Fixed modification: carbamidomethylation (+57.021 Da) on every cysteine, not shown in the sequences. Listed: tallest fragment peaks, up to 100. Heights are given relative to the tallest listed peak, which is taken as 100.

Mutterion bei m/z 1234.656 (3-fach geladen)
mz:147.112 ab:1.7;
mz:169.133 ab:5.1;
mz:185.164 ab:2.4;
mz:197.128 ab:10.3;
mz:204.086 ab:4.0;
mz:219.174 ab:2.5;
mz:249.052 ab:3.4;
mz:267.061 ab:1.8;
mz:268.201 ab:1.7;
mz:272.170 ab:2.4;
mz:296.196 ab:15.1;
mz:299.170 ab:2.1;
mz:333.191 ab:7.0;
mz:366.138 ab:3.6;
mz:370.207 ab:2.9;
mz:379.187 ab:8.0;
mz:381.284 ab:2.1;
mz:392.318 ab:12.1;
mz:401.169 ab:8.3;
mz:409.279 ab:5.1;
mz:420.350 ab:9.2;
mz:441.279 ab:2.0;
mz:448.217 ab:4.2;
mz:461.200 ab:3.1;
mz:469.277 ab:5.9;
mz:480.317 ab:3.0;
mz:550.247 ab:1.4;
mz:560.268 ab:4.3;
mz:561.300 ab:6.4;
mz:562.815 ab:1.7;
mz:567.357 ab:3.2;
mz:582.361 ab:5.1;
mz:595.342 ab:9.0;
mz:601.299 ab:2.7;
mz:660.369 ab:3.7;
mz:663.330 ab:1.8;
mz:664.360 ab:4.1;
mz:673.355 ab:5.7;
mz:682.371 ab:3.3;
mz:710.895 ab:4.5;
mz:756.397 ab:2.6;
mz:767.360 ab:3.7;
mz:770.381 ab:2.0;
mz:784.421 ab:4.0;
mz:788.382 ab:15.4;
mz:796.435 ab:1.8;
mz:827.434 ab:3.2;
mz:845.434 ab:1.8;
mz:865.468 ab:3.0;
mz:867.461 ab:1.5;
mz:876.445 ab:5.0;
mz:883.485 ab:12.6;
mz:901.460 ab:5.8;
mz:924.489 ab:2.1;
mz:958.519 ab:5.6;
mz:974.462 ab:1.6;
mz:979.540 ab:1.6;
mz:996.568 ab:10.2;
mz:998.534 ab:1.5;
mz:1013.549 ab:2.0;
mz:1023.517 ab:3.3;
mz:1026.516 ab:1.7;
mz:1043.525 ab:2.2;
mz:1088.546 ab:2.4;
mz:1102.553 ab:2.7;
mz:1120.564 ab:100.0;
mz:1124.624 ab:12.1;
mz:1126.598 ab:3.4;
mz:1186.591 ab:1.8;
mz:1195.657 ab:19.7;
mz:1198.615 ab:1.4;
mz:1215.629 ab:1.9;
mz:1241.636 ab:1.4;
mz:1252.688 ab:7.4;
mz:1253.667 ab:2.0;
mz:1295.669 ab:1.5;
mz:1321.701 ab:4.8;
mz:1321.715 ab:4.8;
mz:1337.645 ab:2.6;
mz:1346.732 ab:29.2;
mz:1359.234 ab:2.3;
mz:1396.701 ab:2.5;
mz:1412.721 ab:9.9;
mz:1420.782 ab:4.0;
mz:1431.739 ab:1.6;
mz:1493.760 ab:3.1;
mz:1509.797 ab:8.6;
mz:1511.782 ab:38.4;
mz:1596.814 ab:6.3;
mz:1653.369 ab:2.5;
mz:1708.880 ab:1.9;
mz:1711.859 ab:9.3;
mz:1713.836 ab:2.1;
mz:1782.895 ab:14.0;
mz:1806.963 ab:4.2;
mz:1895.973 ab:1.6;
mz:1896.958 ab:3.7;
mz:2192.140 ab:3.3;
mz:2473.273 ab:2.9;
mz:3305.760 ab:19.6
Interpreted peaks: 147.112 -> y1, 333.191 -> y2, 448.217 -> y3, 561.300 -> y4, 660.369 -> y5, 876.445 -> y7, 1023.517 -> y8, 1120.564 -> y9, 1346.732 -> y11, 1509.797 -> y12, 1596.814 -> y13, 1711.859 -> y14, 1782.895 -> y15, 1895.973 -> y16, 299.170 -> b3, 370.207 -> b4, 469.277 -> b5, 582.361 -> b6, 784.421 -> b8, 883.485 -> b9, 996.568 -> b10, 1124.624 -> b11, 1195.657 -> b12, 1252.688 -> b13, 1412.721 -> b14, 1511.782 -> b15, 1806.963 -> b18, 1102.553 -> y9-18, 1215.629 -> y10-18, 865.468 -> b9-18, 979.540 -> b10-17, 1493.760 -> b15-18, 441.279 -> a5, 169.133 -> VP-28 internal, 197.128 -> VP internal, 296.196 -> VPV internal, 409.279 -> PVVI internal, 461.200 -> PFSE internal, 480.317 -> PVVIA internal, 560.268 -> PFSEV internal, 595.342 -> PVVIAD internal, 673.355 -> PFSEVL internal
Peptide call: LGQAVLSDVLQAGCVPVVIADSYILPFSEVLDWK (99%)
PTMs: only the fixed ones | Molecular formula: C171H269N39O50S | Matched intensity: 66% | Bond coverage: 26 of 33 | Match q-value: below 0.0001 | Protein: Exostosin-2 (EXT2, Q93063) | Protein's organism: Homo sapiens | Precursor neutral mass: 3700.946 Da

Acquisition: The specimen is from Homo sapiens. The sample: material: kidney glomeruli (laser-microdissected, FFPE biopsy); clinical group: membranous nephropathy. The peptides result from digestion with trypsin. MS used: Q Exactive.